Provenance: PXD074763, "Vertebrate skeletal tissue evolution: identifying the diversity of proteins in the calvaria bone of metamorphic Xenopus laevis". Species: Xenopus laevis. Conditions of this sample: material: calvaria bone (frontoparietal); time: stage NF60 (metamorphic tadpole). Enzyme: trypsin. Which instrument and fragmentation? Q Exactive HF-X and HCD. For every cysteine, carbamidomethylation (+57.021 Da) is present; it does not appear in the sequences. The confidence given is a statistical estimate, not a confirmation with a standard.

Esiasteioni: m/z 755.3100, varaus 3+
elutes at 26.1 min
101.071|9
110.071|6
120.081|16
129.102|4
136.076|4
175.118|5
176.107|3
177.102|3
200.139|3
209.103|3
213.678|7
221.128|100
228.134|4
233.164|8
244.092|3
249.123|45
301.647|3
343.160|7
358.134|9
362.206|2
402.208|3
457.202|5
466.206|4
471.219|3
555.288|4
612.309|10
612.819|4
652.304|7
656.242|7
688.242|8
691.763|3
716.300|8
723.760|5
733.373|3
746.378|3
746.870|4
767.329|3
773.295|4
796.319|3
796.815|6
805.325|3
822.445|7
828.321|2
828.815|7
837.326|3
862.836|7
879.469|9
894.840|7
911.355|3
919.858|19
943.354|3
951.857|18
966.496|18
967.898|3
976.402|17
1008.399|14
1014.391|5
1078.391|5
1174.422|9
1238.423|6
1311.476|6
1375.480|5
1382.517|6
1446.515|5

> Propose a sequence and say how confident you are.
* TFINDQVAHCCSDSYSGM(+15.99)R (99%)

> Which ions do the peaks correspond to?
175.12 (y1 +R), 466.21 (y4 +SGM(+15.99)), 716.30 (y6 +SY), 1078.39 (y9 +CSD), 1238.42 (y10 +C), 1375.48 (y11 +H), 688.24 (y11^2+), 1446.52 (y12 +A), 723.76 (y12^2+), 773.30 (y13^2+ +V), 837.33 (y14^2+ +Q), 894.84 (y15^2+ +D), 951.86 (y16^2+ +N), 1008.40 (y17^2+ +I), 249.12 (b2 +TF), 362.21 (b3 +I), 402.21 (y4-64), 652.30 (y6-64), 767.33 (y7-64), 1014.39 (y9-64), 1174.42 (y10-64), 1311.48 (y11-64), 656.24 (y11-64^2+), 1382.52 (y12-64), 691.76 (y12-64^2+), 805.33 (y14-64^2+), 828.32 (y14-18^2+), 828.82 (y14-17^2+), 862.84 (y15-64^2+), 919.86 (y16-64^2+), 943.35 (y16-17^2+), 976.40 (y17-64^2+), 221.13 (a2), 200.14 (int IN-28), 209.10 (int AH), 228.13 (int IN), 244.09 (int DQ), 343.16 (int IND), 358.13 (int NDQ), 457.20 (int NDQV), 471.22 (int INDQ), 101.07 (imm. Q), 110.07 (imm. H), 120.08 (imm. F), 136.08 (imm. Y)

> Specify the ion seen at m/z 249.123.
m/z 249.123 is due to b2, that is, the first 2 residues (TF), charge 1+.

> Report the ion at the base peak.
For m/z 221.128, the assignment is a2: the first 2 residues (TF), charge 1+, minus CO.

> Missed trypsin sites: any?
The peptide contains none.